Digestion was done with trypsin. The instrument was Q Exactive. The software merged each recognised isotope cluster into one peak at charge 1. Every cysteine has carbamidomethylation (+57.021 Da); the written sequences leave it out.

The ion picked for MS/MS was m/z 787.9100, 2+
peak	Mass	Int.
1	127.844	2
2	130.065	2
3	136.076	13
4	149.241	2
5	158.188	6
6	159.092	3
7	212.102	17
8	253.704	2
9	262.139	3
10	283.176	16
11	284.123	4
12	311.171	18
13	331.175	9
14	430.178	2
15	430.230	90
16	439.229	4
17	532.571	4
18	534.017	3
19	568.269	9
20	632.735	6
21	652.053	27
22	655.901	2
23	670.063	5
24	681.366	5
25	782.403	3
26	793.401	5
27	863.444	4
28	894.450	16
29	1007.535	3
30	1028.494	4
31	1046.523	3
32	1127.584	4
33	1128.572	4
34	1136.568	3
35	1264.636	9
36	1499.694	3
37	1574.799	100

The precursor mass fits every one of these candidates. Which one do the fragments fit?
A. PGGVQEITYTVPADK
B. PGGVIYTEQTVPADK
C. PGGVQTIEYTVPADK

Answer: A, PGGVQEITYTVPADK. Per candidate, the matched b and y ions number 14 for A, 6 for B and 10 for C.

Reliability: confident
Ion assignments:
| m/z | ion |
|---|---|
| 262.139 | y2 |
| 430.230 | y4 |
| 793.401 | y7 |
| 894.450 | y8 |
| 1007.535 | y9 |
| 1136.568 | y10 |
| 1264.636 | y11 |
| 212.102 | b3 |
| 311.171 | b4 |
| 439.229 | b5 |
| 568.269 | b6 |
| 681.366 | b7 |
| 782.403 | b8 |
| 1046.523 | b10 |
| 1028.494 | b10-H2O |
| 1127.584 | b11-H2O |
| 1128.572 | b11-NH3 |
| 283.176 | a4 |
| 1574.799 | prec |
| 284.123 | PAD internal |
| 136.076 | imm Y |